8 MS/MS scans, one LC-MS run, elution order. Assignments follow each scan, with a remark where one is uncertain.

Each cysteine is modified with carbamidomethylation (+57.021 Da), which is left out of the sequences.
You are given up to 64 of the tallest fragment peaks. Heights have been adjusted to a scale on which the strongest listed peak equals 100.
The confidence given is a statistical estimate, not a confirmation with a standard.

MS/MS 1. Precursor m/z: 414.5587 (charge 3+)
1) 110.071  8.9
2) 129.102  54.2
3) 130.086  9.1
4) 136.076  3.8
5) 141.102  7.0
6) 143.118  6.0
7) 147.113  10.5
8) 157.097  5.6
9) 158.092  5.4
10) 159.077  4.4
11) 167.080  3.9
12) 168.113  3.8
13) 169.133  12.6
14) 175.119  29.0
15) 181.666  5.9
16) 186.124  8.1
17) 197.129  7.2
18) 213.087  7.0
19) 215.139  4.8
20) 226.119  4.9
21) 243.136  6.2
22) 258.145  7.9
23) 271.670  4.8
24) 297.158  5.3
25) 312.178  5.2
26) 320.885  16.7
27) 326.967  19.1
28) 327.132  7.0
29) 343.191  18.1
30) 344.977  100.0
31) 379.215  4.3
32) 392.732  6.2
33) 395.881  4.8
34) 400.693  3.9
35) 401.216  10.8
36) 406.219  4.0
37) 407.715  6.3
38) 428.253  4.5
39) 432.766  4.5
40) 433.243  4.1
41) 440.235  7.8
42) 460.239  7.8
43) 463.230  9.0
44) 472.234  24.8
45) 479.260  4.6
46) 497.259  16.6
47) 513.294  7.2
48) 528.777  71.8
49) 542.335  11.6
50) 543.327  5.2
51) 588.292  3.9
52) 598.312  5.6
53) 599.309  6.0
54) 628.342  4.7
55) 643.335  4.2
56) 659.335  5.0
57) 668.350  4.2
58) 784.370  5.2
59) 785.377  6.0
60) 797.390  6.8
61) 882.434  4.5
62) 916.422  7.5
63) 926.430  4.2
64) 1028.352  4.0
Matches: not identified

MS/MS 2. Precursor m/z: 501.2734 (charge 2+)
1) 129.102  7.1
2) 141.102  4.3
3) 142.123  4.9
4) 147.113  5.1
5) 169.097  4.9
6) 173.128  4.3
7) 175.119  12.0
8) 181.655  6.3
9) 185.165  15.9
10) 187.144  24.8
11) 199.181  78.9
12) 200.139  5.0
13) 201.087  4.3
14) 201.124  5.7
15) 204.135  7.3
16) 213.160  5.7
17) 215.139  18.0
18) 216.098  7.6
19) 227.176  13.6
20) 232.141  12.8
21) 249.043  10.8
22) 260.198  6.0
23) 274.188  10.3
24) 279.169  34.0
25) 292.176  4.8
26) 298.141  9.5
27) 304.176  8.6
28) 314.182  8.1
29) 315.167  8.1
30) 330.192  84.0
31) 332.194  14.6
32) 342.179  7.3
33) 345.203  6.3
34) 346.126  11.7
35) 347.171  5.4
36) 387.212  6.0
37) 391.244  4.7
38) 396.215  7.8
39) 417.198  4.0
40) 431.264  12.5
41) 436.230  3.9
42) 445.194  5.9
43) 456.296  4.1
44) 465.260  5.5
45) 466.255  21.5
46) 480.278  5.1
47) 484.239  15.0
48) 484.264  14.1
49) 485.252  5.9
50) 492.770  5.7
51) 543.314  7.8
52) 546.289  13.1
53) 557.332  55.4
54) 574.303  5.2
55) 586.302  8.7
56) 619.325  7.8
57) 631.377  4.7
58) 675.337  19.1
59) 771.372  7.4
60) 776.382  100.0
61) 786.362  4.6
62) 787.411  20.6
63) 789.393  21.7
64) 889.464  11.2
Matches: unknown

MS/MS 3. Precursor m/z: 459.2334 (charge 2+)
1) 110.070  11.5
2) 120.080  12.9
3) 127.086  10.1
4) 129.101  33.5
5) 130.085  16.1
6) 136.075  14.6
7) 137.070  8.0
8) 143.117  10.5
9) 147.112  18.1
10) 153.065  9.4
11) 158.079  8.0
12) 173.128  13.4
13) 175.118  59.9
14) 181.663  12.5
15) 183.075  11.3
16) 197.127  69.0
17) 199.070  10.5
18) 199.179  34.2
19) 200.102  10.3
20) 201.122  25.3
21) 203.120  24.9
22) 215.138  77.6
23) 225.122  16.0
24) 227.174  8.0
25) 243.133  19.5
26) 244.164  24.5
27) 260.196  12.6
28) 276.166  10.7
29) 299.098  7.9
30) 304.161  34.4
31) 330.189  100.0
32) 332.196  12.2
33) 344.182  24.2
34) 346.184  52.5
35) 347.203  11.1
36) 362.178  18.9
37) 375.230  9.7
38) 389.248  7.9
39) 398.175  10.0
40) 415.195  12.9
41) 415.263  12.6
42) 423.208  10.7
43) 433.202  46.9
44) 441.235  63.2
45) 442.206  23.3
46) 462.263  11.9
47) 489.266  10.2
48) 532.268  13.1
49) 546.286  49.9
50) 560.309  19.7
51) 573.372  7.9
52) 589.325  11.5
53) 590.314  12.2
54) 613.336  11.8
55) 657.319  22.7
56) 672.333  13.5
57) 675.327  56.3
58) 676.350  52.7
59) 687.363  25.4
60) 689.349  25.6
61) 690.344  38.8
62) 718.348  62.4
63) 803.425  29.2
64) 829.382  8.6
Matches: unknown

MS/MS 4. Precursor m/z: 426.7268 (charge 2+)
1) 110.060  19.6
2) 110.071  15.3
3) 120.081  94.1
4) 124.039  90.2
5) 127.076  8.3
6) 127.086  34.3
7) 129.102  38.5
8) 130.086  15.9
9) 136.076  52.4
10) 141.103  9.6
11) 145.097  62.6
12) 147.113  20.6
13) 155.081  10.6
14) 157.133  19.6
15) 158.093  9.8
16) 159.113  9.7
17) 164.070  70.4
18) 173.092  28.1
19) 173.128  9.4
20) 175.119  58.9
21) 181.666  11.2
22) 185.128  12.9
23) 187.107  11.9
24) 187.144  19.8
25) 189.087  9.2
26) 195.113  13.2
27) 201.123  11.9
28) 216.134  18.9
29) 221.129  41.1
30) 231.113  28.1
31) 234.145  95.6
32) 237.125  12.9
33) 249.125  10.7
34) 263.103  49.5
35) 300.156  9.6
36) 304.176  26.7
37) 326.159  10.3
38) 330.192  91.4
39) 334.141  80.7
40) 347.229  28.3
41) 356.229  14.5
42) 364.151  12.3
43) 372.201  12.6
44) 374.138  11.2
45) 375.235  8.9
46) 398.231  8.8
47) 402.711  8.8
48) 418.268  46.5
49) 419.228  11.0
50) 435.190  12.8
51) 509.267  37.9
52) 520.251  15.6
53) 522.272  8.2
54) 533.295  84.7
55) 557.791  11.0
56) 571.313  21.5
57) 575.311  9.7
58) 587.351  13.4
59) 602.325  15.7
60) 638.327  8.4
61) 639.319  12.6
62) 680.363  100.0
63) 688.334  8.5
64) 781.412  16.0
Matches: unidentified

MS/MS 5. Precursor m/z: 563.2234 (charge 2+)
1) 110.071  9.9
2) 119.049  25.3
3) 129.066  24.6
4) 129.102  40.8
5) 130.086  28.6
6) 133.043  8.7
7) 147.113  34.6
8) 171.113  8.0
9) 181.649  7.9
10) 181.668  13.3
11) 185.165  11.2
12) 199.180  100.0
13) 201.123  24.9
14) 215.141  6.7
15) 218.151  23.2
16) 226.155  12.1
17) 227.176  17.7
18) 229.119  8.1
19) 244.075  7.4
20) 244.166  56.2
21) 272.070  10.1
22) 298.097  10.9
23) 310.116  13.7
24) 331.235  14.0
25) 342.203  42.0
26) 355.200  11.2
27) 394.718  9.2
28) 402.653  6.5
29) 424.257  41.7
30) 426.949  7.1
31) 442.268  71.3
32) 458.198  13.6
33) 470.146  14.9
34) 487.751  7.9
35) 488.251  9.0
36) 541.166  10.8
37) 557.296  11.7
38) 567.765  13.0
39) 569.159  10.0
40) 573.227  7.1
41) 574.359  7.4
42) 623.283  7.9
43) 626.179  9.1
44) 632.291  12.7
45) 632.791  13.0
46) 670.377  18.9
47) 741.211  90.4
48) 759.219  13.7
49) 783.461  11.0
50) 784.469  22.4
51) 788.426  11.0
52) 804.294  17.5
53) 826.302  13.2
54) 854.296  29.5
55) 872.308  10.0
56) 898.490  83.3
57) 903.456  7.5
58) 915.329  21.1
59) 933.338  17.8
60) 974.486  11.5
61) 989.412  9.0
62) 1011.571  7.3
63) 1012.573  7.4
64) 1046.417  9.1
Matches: no peptide assigned
Seems to contain ions of: ECCHGDLLECADDRADLAK [z=4] - y1+ 147.113, y2+ 218.151, y3+ 331.235, b6+ 759.219, y7+ 788.426, b7+ 872.308, y8+ 903.456, y9+ 974.486

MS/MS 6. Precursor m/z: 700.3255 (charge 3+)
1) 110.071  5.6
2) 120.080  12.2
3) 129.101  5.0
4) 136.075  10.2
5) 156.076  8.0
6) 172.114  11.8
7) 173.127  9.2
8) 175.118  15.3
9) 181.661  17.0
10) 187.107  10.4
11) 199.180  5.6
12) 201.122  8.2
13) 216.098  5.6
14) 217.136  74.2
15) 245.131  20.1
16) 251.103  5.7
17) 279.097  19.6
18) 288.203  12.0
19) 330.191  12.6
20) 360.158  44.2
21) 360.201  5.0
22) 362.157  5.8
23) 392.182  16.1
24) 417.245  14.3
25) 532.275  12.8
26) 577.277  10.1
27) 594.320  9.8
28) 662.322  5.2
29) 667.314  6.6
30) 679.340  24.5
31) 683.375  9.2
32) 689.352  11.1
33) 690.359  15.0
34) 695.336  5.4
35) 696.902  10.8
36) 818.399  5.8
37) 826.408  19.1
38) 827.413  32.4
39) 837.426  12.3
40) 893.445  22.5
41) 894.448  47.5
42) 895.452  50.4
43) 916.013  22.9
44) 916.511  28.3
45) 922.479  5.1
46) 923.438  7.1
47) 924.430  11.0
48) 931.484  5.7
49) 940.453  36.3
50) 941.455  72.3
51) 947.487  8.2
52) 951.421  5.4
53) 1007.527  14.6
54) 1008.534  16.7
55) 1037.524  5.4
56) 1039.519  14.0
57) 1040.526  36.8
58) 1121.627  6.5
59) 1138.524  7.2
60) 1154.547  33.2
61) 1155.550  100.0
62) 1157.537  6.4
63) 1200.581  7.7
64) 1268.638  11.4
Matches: unassigned
Seems to contain ions of: MLDVNFFDELR [z=2] - y1+ 175.118, b2+ 245.131, y2+ 288.203, b3+ 360.158, y3+ 417.245, y4+ 532.275, y5+ 679.340, y6+ 826.408, y7+ 940.453, y8+ 1039.519, y9+ 1154.547

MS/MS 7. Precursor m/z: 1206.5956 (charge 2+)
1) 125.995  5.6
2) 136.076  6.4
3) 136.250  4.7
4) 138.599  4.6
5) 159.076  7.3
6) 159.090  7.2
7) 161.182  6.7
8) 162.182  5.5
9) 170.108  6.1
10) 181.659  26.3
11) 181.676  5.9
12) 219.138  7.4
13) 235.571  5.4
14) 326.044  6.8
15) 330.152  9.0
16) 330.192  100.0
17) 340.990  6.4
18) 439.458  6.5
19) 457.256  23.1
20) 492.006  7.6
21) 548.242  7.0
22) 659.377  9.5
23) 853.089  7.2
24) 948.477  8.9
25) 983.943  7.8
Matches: not identified

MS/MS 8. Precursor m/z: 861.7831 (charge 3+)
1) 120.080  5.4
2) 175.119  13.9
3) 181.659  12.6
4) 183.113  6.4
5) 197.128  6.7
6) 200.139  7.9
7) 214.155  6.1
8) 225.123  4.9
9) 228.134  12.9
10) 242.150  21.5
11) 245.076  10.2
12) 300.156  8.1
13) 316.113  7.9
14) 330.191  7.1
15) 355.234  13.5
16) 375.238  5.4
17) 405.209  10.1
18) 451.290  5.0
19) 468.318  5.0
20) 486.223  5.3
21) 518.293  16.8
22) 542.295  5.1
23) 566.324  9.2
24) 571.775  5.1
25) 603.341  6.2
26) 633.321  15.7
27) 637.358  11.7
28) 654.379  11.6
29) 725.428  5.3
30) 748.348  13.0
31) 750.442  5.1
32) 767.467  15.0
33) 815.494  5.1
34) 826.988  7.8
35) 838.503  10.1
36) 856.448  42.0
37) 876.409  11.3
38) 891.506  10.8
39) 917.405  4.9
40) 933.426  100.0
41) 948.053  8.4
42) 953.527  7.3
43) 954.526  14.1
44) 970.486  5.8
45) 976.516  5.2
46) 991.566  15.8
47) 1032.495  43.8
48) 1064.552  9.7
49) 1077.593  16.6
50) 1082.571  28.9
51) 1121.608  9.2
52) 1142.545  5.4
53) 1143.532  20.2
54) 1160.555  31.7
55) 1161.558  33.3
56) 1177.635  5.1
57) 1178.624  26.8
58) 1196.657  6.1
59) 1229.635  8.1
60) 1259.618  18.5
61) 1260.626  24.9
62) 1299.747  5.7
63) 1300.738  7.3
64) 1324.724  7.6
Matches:
1. QLLLDALADELQVQVGQDDLTER as its M+1 isotope (prob. 90%)
Interpreted peaks:
* 175.119 = y1+
* 200.139 = internal QV-CO
* 214.155 = a2+
* 225.123 = b2-NH3+
* 228.134 = internal QV
* 242.150 = b2+
* 245.076 = internal DE
* 300.156 = internal LDA
* 316.113 = internal ADE
* 355.234 = b3+
* 405.209 = y3+
* 451.290 = b4-NH3+
* 468.318 = b4+
* 486.223 = internal DELQ
* 518.293 = y4+
* 566.324 = b5-NH3+
* 571.775 = y10-H2O++
* 633.321 = y5+
* 637.358 = b6-NH3+
* 654.379 = b6+
* 748.348 = y6+
* 750.442 = b7-NH3+
* 767.467 = b7+
* 838.503 = b8+
* 876.409 = y7+
* 933.426 = y8+
* 953.527 = b9+
* 954.526 = b9+ isotope
* 1032.495 = y9+
* 1064.552 = b10-H2O+
* 1082.571 = b10+
* 1142.545 = y10-H2O+
* 1143.532 = y10-NH3+
* 1160.555 = y10+
* 1161.558 = y10+ isotope
* 1177.635 = b11-H2O+
* 1178.624 = b11-NH3+
* 1259.618 = y11+
* 1260.626 = y11+ isotope

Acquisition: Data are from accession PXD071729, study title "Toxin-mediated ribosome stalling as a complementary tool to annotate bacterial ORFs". The sample under study is from Mycobacterium tuberculosis H37Rv. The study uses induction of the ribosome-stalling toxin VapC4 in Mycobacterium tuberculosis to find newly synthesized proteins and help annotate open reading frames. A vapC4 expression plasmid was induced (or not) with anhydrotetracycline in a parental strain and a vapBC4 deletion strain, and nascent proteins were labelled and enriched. enzyme=trypsin. Tandem mass spectra were obtained on Orbitrap Eclipse.